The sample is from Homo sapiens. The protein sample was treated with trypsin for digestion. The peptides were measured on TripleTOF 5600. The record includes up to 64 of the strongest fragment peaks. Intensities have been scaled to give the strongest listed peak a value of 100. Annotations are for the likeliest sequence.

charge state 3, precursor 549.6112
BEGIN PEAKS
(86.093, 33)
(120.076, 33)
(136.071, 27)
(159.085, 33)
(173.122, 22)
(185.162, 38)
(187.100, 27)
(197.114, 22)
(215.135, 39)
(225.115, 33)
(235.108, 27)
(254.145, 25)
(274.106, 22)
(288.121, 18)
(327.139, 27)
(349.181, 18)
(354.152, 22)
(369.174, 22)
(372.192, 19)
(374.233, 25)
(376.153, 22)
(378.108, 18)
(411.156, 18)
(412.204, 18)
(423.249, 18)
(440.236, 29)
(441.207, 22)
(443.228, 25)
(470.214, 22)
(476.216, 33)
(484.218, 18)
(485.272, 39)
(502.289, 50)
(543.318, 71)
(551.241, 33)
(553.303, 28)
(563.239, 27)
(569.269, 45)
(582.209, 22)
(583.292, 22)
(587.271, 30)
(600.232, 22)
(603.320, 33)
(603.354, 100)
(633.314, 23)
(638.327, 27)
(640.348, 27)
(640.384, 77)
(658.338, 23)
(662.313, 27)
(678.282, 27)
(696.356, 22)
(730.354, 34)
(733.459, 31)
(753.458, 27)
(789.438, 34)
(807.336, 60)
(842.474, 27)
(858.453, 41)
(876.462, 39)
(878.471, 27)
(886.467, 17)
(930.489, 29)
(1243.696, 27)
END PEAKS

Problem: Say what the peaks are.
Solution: 374.233 y3 +NLK; 502.289 y4 +Q; 603.354 y5 +T; 789.438 y6 +W; 876.462 y7 +S; 638.327 y11 2+; 587.271 b5; 485.272 y4-NH3; 858.453 y7-H2O; 930.489 y8-NH3; 569.269 b5-H2O; 215.135 a2

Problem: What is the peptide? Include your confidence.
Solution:
  ELEQSLASWTQNLK | 99%

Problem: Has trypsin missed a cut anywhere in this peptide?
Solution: Missed sites: 0.

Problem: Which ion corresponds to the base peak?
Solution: Peak m/z 603.354 -> y5: the last 5 residues (TQNLK), charge 1+.

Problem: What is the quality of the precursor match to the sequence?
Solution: The error is -11.8 ppm, given a calculated m/z of 549.6177.